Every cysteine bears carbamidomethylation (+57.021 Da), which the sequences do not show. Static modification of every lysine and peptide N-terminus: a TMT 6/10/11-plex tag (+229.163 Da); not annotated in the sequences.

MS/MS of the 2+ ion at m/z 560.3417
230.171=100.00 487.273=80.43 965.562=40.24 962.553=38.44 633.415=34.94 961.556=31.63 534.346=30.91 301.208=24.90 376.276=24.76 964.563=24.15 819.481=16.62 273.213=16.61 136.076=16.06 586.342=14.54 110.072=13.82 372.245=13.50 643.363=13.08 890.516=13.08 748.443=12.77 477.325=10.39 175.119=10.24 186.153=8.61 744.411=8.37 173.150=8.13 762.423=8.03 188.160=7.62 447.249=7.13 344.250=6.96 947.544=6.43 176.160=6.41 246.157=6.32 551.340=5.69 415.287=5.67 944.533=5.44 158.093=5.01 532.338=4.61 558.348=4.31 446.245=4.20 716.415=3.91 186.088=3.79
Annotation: 230.171 whole tag | 273.213 a1 | 301.208 b1 | 344.250 a2 | 372.245 b2 | 376.276 y1 | 477.325 y2 | 487.273 b3 | 534.346 y3 | 551.340 p-H2O++ | 558.348 a4 | 586.342 b4 | 633.415 y4 | 643.363 b5 | 716.415 a6 | 744.411 b6 | 748.443 y5 | 819.481 y6
Possible sequences: {"AADVGTK": 0.99}
Modified residues: only the fixed ones
Calculated monoisotopic mass: 1118.6701 Da
Explained intensity: 61%
Protein: GM14292p (Dmel\CG11444, Q9W4J4)
Residues: 204-210
Taxon: Drosophila melanogaster
Order taken from the database: none

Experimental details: Sample from Drosophila melanogaster. Protease used: trypsin. Frag. method: HCD.